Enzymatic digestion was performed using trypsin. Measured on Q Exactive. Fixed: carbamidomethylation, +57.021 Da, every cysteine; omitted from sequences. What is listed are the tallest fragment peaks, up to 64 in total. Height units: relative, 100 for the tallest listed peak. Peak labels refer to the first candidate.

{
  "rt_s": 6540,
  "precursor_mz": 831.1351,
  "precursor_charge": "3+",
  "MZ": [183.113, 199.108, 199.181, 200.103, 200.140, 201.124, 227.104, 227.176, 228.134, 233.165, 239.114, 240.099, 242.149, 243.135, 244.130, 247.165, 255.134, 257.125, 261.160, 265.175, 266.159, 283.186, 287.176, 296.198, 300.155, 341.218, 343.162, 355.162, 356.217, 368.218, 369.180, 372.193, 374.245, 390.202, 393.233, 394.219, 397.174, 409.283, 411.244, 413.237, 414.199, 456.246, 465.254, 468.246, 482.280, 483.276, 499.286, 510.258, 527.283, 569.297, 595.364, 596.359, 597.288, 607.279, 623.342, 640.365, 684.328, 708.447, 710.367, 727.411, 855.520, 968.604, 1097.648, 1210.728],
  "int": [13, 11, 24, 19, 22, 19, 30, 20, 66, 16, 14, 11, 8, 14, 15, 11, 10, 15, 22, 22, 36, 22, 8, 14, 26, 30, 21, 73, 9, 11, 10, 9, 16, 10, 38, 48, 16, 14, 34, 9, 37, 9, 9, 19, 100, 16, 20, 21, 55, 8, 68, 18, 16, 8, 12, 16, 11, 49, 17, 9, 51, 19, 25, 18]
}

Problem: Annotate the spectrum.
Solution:
  283.186 y2
  411.244 y3
  482.280 y4
  595.364 y5
  708.447 y6
  855.520 y7
  968.604 y8
  1097.648 y9
  1210.728 y10
  300.155 b3
  414.199 b4
  527.283 b5
  640.365 b6
  265.175 y2-H2O
  266.159 y2-NH3
  393.233 y3-H2O
  394.219 y3-NH3
  465.254 y4-NH3
  397.174 b4-NH3
  510.258 b5-NH3
  623.342 b6-NH3
  499.286 a5
  183.113 LS-H2O internal
  199.108 PE-CO internal
  199.181 II-CO internal
  200.103 AQ internal
  200.140 LN-CO internal
  201.124 LS internal
  227.104 PE internal
  227.176 II internal
  228.134 LN internal
  233.165 LF-CO internal
  242.149 QL internal
  243.135 LE internal
  257.125 QQ internal
  261.160 LF internal
  341.218 LNI internal
  343.162 DLN internal
  355.162 PEQ internal
  356.217 LEL internal
  372.193 ELF-H2O internal
  374.245 LFL internal
  390.202 ELF internal
  456.246 DLNI internal
  468.246 PEQL internal
  597.288 PEQLE internal
  710.367 PEQLEL internal

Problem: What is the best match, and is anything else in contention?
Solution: ADLNIILSSPEQLELFLLAQQK(+8.01)
Reliability: 99%